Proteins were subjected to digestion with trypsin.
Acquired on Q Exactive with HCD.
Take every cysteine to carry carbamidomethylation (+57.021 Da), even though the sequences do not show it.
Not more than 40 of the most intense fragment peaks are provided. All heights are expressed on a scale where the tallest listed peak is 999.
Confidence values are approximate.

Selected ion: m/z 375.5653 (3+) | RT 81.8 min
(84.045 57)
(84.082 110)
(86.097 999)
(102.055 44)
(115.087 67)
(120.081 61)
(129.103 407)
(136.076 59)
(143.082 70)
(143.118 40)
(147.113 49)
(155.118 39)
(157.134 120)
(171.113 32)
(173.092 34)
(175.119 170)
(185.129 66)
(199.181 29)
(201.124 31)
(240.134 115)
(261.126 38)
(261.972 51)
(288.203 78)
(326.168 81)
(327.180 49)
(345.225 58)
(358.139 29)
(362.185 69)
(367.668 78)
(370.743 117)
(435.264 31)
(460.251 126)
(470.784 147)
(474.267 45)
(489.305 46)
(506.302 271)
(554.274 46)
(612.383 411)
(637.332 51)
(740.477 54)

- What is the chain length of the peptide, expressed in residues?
  10 residues.

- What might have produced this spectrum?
  IAAEKPNLLR
Confidence: 99%

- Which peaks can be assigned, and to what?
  [(84.045, "imm(E-H2O)"), (84.082, "imm(K-NH3)"), (86.097, "imm(L/I)"), (102.055, "imm(E)"), (115.087, "internal-AA-CO"), (143.082, "internal-AA"), (157.134, "a2"), (175.119, "y1"), (185.129, "b2"), (288.203, "y2"), (370.743, "y6²⁺"), (435.264, "y7²⁺"), (470.784, "y8²⁺"), (506.302, "y9²⁺"), (612.383, "y5"), (740.477, "y6")]

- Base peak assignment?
  That's imm(L/I) at m/z 86.097, in other words the immonium ion of leucine or isoleucine.